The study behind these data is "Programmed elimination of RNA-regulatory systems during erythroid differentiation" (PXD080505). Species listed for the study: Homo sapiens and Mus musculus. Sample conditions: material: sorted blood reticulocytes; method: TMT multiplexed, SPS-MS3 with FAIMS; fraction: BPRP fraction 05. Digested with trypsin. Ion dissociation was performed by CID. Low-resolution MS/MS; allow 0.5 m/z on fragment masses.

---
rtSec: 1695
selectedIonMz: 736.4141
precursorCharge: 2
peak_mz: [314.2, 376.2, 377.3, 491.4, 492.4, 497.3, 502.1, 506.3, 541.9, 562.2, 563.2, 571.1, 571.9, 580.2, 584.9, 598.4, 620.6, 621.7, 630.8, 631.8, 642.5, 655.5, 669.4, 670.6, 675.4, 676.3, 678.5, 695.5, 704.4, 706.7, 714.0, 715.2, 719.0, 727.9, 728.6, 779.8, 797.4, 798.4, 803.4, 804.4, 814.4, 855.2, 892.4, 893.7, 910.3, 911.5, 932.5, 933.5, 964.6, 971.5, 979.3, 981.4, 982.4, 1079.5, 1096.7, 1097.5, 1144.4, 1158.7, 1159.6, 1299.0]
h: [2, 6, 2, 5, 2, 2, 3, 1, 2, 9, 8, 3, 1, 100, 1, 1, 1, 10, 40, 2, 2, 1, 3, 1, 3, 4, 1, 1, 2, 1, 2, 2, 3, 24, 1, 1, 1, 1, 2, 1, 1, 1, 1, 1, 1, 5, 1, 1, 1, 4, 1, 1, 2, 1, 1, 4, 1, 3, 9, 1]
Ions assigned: 580.2 -> y8(2+), 630.8 -> y9(2+), 621.7 -> y9-H2O(2+) or y9-NH3(2+), 562.2 -> y3, 376.2 -> y1, 491.4 -> y2, 1158.7 -> y8, 669.4 -> b6, 675.4 -> y4, 803.4 -> y5, 314.2 -> b3, 492.4 -> y2 iso1, 804.4 -> y5 iso1
Peptide call: VLTPEEQLADK(tmt), 99%
Modified residues: a TMT 6/10/11-plex tag on K11
Precursor error: +0.3 ppm
Intensity explained: 61%
Backbone bonds with an ion: 7 of 10
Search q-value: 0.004
Neutral mass: 1470.814 Da